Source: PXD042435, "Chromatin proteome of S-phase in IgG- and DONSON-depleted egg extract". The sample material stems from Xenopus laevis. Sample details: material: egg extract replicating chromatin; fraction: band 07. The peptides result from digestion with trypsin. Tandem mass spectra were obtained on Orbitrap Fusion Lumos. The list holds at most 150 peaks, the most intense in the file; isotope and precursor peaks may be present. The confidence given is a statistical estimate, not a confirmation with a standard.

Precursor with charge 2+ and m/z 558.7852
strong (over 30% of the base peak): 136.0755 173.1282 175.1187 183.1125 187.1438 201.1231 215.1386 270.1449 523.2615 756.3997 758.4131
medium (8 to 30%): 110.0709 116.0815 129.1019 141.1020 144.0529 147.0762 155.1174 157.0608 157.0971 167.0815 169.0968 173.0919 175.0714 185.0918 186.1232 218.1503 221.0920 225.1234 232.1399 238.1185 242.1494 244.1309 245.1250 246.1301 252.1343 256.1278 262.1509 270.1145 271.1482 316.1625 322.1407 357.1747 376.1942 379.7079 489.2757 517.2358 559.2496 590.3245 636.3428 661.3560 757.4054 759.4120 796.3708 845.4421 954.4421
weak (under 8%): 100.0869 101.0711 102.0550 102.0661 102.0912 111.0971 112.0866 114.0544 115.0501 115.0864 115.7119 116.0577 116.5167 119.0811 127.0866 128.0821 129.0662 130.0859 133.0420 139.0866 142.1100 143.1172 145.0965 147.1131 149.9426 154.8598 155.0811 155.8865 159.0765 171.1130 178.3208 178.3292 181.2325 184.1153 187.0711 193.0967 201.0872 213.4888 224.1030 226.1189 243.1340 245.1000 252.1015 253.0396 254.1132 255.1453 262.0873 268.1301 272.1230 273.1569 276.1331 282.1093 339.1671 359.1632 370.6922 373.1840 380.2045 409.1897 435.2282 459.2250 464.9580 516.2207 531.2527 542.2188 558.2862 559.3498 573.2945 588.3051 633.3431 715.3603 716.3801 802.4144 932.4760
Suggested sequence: AEASPAESRAK (highly likely)
PTMs: none | Chemical formula: C45H77N15O18 | Precursor error: -1.1 ppm | Share of listed intensity explained: 19% | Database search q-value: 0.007 | Protein match: Cyclin-dependent kinase inhibitor 1B (LOC108710741, A0A1L8GWC5) | Position in protein: 94-104
Explained peaks: 201.12 -> y2-NH3, 523.26 -> y10²⁺, 758.41 -> y7, 590.32 -> y5, 379.71 -> y7²⁺, 129.10 -> y1-H2O, 845.44 -> y8, 661.36 -> y6, 173.09 -> a2, 759.41 -> y7 13C, 218.15 -> y2, 244.13 -> a3, 254.11 -> b3-H2O, 130.09 -> y1-NH3, 147.11 -> y1, 573.29 -> y5-NH3, 112.09 -> imm(R-NH3), 272.12 -> b3, 201.09 -> b2, 359.16 -> b4, 102.06 -> imm(E)